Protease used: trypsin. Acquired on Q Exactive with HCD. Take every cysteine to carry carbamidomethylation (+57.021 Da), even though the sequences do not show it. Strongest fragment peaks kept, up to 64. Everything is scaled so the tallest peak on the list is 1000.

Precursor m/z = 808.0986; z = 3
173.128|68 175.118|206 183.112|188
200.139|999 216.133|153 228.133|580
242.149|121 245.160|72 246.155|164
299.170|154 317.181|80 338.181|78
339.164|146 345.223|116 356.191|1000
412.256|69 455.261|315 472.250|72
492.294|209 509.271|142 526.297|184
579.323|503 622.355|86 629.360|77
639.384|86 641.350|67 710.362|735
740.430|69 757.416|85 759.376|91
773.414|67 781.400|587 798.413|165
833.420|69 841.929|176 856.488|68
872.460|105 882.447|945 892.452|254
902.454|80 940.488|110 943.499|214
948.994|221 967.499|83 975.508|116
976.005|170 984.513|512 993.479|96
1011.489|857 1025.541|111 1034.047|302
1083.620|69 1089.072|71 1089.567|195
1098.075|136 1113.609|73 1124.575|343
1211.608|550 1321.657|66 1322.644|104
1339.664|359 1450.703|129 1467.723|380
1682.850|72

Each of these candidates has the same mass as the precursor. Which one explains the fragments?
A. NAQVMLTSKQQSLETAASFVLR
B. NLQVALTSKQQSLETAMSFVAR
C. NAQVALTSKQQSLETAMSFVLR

Choose B, NLQVALTSKQQSLETAMSFVAR. Matched b and y fragment ions: 2 for A, 29 for B and 2 for C.

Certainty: confident
Ions assigned: 175.118 y(1), 246.155 y(2), 345.223 y(3), 492.294 y(4), 579.323 y(5), 710.362 y(6), 781.400 y(7), 882.447 y(8), 1011.489 y(9), 1124.575 y(10), 1211.608 y(11), 1339.664 y(12), 1467.723 y(13), 798.413 y(14)++, 1682.850 y(15), 841.929 y(15)++, 892.452 y(16)++, 948.994 y(17)++, 984.513 y(18)++, 1034.047 y(19)++, 1098.075 y(20)++, 228.133 b(2), 356.191 b(3), 455.261 b(4), 526.297 b(5), 639.384 b(6), 740.430 b(7), 1083.620 b(10), 1089.072 b(20)++, 993.479 y(9)-H2O, 1321.657 y(12)-H2O, 1322.644 y(12)-NH3, 1450.703 y(13)-NH3, 833.420 y(15)-NH3++, 940.488 y(17)-NH3++, 975.508 y(18)-H2O++, 976.005 y(18)-NH3++, 1025.541 y(19)-NH3++, 1089.567 y(20)-NH3++, 338.181 b(3)-H2O, 339.164 b(3)-NH3, 509.271 b(5)-NH3, 622.355 b(6)-NH3, 200.139 a(2), 216.133 internal SK, 242.149 internal LQ, 299.170 internal QVA, 317.181 internal TSK, 412.256 internal LQVA, 472.250 internal SKQQ